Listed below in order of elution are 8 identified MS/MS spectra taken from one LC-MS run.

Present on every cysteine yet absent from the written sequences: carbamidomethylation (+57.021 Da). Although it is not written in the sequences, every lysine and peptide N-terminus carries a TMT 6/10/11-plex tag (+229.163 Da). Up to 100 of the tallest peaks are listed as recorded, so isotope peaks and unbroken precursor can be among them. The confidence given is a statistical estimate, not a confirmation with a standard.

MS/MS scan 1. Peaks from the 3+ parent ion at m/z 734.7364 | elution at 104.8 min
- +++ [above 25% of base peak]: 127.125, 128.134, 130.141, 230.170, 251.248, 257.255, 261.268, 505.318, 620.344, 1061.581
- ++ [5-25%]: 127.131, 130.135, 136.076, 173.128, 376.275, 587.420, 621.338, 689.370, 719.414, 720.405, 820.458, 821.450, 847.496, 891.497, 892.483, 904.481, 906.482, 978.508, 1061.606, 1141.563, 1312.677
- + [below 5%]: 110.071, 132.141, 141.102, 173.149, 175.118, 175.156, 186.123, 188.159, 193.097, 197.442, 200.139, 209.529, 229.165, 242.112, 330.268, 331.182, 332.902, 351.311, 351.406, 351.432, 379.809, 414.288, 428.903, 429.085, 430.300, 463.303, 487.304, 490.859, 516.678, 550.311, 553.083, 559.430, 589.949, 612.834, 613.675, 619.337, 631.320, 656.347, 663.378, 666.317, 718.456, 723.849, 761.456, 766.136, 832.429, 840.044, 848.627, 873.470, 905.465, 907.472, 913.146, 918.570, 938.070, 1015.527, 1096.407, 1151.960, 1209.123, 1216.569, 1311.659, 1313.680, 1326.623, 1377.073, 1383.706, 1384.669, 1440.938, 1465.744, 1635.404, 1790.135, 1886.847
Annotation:
* 376.275 = y1 +K
* 505.318 = y2 +E
* 620.344 = y3 +D
* 719.414 = y4 +V
* 820.458 = y5 +T
* 891.497 = y6 +A
* 587.420 = b1 +K
* 718.456 = b2 +M
* 847.496 = b3 +E
* 1061.606 = b5 +VD
* 612.834 = b6++ +Y
* 656.347 = b7++ +S
* 487.304 = y2-H2O
* 873.470 = y6-H2O
* 905.465 = b12-NH3++
* 559.430 = a1
* 136.076 = immonium Y
* 230.170 = cleaved tag
* 127.125 = reporter ion
* 127.131 = reporter ion
* 128.134 = reporter ion
* 130.135 = reporter ion
* 130.141 = reporter ion
Possible sequences:
#1 KMEVDYSATVDEK: 99%
Formula: C88[13C]12H163N18[15N]3O31S | Calculated monoisotopic mass: 2201.1858 Da | Mass error: +0.7 ppm | Explained intensity: 46% | Cleavages seen: 11 of 12 | Taxon: Mytilus galloprovincialis | Neutral mass: 2201.187 Da

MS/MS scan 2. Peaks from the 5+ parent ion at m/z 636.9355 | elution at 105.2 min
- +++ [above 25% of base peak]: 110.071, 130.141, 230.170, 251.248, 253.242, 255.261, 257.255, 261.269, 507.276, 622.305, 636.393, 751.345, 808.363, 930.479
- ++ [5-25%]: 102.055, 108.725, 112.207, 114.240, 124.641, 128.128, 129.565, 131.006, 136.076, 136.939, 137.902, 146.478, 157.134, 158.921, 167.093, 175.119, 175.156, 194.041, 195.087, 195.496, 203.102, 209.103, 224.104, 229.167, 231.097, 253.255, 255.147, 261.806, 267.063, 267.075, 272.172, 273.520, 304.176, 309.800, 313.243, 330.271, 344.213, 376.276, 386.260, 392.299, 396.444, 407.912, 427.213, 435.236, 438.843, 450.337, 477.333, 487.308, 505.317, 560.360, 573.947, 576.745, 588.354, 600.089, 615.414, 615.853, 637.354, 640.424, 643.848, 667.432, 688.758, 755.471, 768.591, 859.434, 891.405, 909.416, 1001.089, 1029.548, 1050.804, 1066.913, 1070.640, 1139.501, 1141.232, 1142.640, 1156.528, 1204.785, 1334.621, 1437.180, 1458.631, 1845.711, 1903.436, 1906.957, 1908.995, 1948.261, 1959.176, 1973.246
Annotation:
* 175.119 = y1 +R
* 272.172 = y2 +P
* 435.236 = y3 +Y
* 615.853 = y11++
* 344.213 = b1 +N
* 507.276 = b2 +Y
* 622.305 = b3 +D
* 751.345 = b4 +E
* 808.363 = b5 +G
* 909.416 = b6 +T
* 1139.501 = b8 +TE
* 255.147 = y2-NH3
* 859.434 = y7-NH3
* 930.479 = y8-NH3
* 1029.548 = y9-NH3
* 1142.640 = y10-NH3
* 891.405 = b6-H2O
* 588.354 = internal TEK
* 102.055 = immonium E
* 110.071 = immonium H
* 136.076 = immonium Y
* 230.170 = cleaved tag
* 128.128 = reporter ion
* 130.141 = reporter ion
Possible sequences:
#1 NYDEGTTEKPYGHALVAGIDRYPR: 90%
Formula: C136[13C]8H220N36[15N]2O43 | Calculated monoisotopic mass: 3179.6406 Da | Mass error: +0.2 ppm | Explained intensity: 40% | Cleavages seen: 11 of 23 | Taxon: Mytilus galloprovincialis | Neutral mass: 3179.641 Da

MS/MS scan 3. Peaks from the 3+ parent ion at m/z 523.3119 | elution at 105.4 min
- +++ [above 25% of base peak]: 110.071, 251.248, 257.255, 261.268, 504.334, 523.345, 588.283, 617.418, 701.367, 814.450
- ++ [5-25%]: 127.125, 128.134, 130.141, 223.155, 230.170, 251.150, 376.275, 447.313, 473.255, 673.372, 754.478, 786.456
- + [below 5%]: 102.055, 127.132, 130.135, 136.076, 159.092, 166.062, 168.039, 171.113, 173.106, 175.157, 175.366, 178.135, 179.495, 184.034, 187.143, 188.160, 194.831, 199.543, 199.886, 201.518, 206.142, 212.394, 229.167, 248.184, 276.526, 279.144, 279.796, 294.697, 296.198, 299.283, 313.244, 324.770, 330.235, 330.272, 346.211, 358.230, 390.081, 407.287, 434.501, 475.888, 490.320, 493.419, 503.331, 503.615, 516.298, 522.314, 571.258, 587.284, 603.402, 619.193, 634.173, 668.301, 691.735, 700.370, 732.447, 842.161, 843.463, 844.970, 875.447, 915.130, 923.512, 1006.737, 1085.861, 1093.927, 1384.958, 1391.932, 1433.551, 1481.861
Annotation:
* 376.275 = y1 +K
* 447.313 = y2 +A
* 504.334 = y3 +G
* 617.418 = y4 +L
* 754.478 = y5 +H
* 358.230 = b1 +Q
* 473.255 = b2 +D
* 588.283 = b3 +D
* 701.367 = b4 +L
* 814.450 = b5 +I
* 571.258 = b3-NH3
* 330.235 = a1
* 673.372 = a4
* 786.456 = a5
* 171.113 = internal LG
* 223.155 = internal IH-CO
* 251.150 = internal IH
* 110.071 = immonium H
* 230.170 = cleaved tag
* 127.125 = reporter ion
* 127.132 = reporter ion
* 128.134 = reporter ion
* 130.135 = reporter ion
* 130.141 = reporter ion
Possible sequences:
#1 QDDLIHLGAK: 99%
Formula: C64[13C]8H120N16[15N]2O20 | Calculated monoisotopic mass: 1566.9135 Da | Mass error: +0.2 ppm | Explained intensity: 72% | Cleavages seen: 9 of 9 | Taxon: Mytilus galloprovincialis | Neutral mass: 1566.914 Da

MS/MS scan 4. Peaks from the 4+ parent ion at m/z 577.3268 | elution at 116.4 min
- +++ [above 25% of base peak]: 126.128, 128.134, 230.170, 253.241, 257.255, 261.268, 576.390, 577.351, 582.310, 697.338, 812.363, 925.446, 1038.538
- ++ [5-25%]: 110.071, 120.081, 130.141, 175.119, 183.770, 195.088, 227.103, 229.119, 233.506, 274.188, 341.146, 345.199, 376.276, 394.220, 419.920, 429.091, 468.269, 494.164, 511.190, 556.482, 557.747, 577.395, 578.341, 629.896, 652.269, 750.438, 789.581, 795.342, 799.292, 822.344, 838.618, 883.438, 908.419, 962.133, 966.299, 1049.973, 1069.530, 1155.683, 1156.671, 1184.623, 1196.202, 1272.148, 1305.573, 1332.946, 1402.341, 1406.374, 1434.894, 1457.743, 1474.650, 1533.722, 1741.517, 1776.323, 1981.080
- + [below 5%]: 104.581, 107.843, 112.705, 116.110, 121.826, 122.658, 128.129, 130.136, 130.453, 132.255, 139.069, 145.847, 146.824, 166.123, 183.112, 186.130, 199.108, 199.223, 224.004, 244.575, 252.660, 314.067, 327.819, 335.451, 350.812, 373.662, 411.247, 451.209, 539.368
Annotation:
* 175.119 = y1 +R
* 274.188 = y2 +V
* 411.247 = y3 +H
* 468.269 = y4 +G
* 582.310 = y5 +N
* 697.338 = y6 +D
* 812.363 = y7 +D
* 925.446 = y8 +L
* 1038.538 = y9 +L
* 345.199 = b1 +D
* 1155.683 = b6
* 394.220 = y3-NH3
* 795.342 = y7-NH3
* 908.419 = y8-NH3
* 195.088 = internal GH
* 199.108 = internal PE-CO
* 227.103 = internal PE
* 229.119 = internal LD
* 341.146 = internal PEN
* 110.071 = immonium H
* 230.170 = cleaved tag
* 126.128 = reporter ion
* 128.129 = reporter ion
* 128.134 = reporter ion
* 130.136 = reporter ion
* 130.141 = reporter ion
Possible sequences:
#1 DLKPENILLDDNGHVR: 99%
Formula: C95[13C]8H170N26[15N]2O31 | Calculated monoisotopic mass: 2305.2796 Da | Mass error: -0.6 ppm | Explained intensity: 48% | Cleavages seen: 11 of 15 | Taxon: Mytilus galloprovincialis | Neutral mass: 2305.278 Da

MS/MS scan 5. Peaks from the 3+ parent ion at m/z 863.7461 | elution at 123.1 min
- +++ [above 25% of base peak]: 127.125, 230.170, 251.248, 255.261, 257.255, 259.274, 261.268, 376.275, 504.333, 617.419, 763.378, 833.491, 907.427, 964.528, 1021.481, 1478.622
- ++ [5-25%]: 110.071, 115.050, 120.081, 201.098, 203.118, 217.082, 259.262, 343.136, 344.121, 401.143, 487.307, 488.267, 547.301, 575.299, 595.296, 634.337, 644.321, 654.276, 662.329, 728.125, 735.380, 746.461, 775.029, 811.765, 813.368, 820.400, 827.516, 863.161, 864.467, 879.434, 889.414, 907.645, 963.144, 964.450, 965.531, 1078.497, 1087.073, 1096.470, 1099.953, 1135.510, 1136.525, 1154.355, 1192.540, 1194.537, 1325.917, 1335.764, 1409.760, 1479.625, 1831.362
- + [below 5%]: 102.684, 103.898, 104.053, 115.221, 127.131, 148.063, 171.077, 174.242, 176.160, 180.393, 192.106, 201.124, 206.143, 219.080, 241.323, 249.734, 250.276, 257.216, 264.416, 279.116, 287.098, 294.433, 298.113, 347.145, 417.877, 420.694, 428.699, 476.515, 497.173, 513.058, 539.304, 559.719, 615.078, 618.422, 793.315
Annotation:
* 376.275 = y1 +K
* 504.333 = y2 +Q
* 617.419 = y3 +L
* 746.461 = y4 +E
* 833.491 = y5 +S
* 964.528 = y6 +M
* 488.267 = b3 +GSN
* 575.299 = b4 +S
* 662.329 = b5 +S
* 763.378 = b6 +T
* 820.400 = b7 +G
* 907.427 = b8 +S
* 964.450 = b9 +G
* 1021.481 = b10 +G
* 1078.497 = b11 +G
* 1135.510 = b12 +G
* 1192.540 = b13 +G
* 1478.622 = b17
* 487.307 = y2-NH3
* 547.301 = y7-H2O++
* 644.321 = b5-H2O
* 889.414 = b8-H2O
* 634.337 = a5
* 735.380 = a6
* 879.434 = a8
* 115.050 = internal GG
* 217.082 = internal SE
* 219.080 = internal MS
* 279.116 = internal FM
* 287.098 = internal GGGD
* 104.053 = immonium M
* 120.081 = immonium F
* 230.170 = cleaved tag
* 127.125 = reporter ion
* 127.131 = reporter ion
* 618.422 = y3 isotope
* 965.531 = y6 isotope
* 1479.625 = b17 isotope
Possible sequences:
#1 GSNSSTGSGGGGGGGGDFMSELQK: 99%
Formula: C99[13C]8H171N29[15N]2O41S | Calculated monoisotopic mass: 2588.2179 Da | Mass error: -0.5 ppm | Explained intensity: 59% | Cleavages seen: 18 of 23 | Taxon: Mytilus galloprovincialis | Neutral mass: 2588.216 Da

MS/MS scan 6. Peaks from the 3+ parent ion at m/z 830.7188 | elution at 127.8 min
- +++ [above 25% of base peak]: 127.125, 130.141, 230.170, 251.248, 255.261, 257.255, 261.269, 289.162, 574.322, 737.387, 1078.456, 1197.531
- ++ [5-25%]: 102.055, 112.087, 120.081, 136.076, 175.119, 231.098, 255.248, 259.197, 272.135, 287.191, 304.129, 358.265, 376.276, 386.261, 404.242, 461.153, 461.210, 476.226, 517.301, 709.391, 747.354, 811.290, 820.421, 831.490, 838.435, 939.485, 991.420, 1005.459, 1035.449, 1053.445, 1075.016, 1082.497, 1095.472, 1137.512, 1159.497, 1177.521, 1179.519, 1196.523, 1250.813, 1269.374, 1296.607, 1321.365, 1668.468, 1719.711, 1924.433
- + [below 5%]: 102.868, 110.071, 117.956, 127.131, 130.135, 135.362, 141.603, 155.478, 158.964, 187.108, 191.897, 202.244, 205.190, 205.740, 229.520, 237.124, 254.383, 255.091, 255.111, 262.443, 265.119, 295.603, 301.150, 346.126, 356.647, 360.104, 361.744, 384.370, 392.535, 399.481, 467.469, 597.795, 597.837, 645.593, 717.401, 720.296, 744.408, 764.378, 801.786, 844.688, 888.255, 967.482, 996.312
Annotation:
* 175.119 = y1 +R
* 289.162 = y2 +N
* 461.210 = y4 +GD
* 764.378 = y6 +FR
* 1095.472 = y9 +SED
* 287.191 = b1 +G
* 386.261 = b2 +V
* 517.301 = b3 +M
* 574.322 = b4 +G
* 737.387 = b5 +Y
* 838.435 = b6 +T
* 967.482 = b7 +E
* 1082.497 = b8 +D
* 1197.531 = b9 +D
* 1296.607 = b10 +V
* 272.135 = y2-NH3
* 747.354 = y6-NH3
* 991.420 = y8-NH3
* 1078.456 = y9-NH3
* 1177.521 = y10-NH3
* 820.421 = b6-H2O
* 1179.519 = b9-H2O
* 259.197 = a1
* 358.265 = a2
* 709.391 = a5
* 939.485 = a7
* 187.108 = internal VS
* 231.098 = internal TE
* 237.124 = internal YT-CO
* 265.119 = internal YT
* 346.126 = internal TED
* 360.104 = internal EDD
* 461.153 = internal TEDD
* 476.226 = internal DFRG
* 102.055 = immonium E
* 112.087 = immonium R-NH3
* 120.081 = immonium F
* 136.076 = immonium Y
* 230.170 = cleaved tag
* 127.125 = reporter ion
* 127.131 = reporter ion
* 130.135 = reporter ion
* 130.141 = reporter ion
Possible sequences:
#1 GVMGYTEDDVVSEDFRGDNR: 99%
Formula: C101[13C]4H161N28[15N]O39S | Calculated monoisotopic mass: 2489.1332 Da | Mass error: +0.6 ppm | Explained intensity: 62% | Cleavages seen: 15 of 19 | Taxon: Mytilus galloprovincialis | Neutral mass: 2489.135 Da

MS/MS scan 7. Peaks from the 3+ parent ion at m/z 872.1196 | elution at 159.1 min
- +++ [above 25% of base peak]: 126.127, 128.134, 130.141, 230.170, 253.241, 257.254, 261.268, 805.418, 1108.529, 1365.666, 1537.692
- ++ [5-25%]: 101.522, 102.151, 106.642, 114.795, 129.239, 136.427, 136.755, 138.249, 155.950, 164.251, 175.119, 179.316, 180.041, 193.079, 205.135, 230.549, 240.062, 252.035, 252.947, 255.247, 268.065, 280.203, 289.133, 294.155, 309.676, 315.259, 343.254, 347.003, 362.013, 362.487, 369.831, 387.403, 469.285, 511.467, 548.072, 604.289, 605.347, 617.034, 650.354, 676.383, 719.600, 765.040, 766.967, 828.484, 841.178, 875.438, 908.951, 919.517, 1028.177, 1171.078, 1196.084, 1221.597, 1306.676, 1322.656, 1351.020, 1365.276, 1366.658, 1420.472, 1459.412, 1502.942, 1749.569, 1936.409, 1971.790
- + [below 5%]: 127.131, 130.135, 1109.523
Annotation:
* 175.119 = y1 +R
* 676.383 = y6
* 805.418 = y7 +E
* 1108.529 = y10 +STD
* 1221.597 = y11 +I
* 1365.666 = y13 +GS
* 1537.692 = y15 +GD
* 343.254 = b1 +L
* 605.347 = b3 +FD
* 289.133 = y2-NH3
* 315.259 = a1
* 230.170 = cleaved tag
* 126.127 = reporter ion
* 127.131 = reporter ion
* 128.134 = reporter ion
* 130.135 = reporter ion
* 130.141 = reporter ion
* 1109.523 = y10 isotope
* 1366.658 = y13 isotope
Possible sequences:
#1 LFDKDGDGSISTDELGTVMR: 90%
Formula: C106[13C]8H186N26[15N]2O39S | Calculated monoisotopic mass: 2613.3362 Da | Mass error: +0.3 ppm | Explained intensity: 41% | Cleavages seen: 9 of 19 | Taxon: Mytilus galloprovincialis | Neutral mass: 2613.337 Da

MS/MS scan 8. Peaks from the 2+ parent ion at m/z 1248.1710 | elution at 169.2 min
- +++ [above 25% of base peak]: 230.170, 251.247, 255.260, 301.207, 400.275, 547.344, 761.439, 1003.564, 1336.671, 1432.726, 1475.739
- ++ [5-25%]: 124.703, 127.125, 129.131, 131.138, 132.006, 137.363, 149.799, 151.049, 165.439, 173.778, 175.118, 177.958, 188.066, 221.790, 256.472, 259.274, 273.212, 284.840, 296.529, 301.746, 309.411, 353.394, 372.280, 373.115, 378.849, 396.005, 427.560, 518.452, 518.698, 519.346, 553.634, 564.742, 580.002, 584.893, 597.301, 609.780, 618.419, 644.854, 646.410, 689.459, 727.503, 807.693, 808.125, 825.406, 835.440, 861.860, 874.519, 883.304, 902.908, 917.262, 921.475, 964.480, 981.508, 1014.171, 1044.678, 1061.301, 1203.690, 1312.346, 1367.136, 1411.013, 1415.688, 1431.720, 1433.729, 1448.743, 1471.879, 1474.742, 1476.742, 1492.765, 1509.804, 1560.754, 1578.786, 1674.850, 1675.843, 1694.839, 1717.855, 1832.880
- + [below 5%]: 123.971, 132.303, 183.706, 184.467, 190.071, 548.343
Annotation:
* 175.118 = y1 +R
* 597.301 = y5
* 981.508 = y8 +EVR
* 1492.765 = y13
* 301.207 = b1 +A
* 400.275 = b2 +V
* 547.344 = b3 +F
* 646.410 = b4 +V
* 761.439 = b5 +D
* 874.519 = b6 +L
* 1003.564 = b7 +E
* 835.440 = y7-NH3
* 964.480 = y8-NH3
* 1475.739 = y13-NH3
* 273.212 = a1
* 372.280 = a2
* 519.346 = a3
* 618.419 = a4
* 230.170 = cleaved tag
* 127.125 = reporter ion
* 129.131 = reporter ion
* 131.138 = reporter ion
* 548.343 = b3 isotope
* 1476.742 = y13-NH3 isotope
Possible sequences:
#1 AVFVDLEPTVVDEVRTGTYR: 99%
Formula: C109[13C]4H180N27[15N]O35 | Calculated monoisotopic mass: 2494.3270 Da | Mass error: +0.2 ppm | Explained intensity: 46% | Cleavages seen: 10 of 19 | Neutral mass: 2494.327 Da

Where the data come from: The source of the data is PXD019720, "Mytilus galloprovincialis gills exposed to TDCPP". Sample species: Mytilus galloprovincialis. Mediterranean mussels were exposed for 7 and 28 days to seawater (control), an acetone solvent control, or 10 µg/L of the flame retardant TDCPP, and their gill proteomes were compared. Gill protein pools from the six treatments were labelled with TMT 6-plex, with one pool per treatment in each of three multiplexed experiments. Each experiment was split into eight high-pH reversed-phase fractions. Recorded for this sample: run type: fraction series; material: gills; mixed conditions: control, solvent control (acetone) and TDCPP 10 µg/L at 7 and 28 days; extract: high pH reversed-phase peptide fraction; fraction: fraction 4. Proteolytic enzyme: trypsin. Spectra were acquired on LTQ Orbitrap Elite.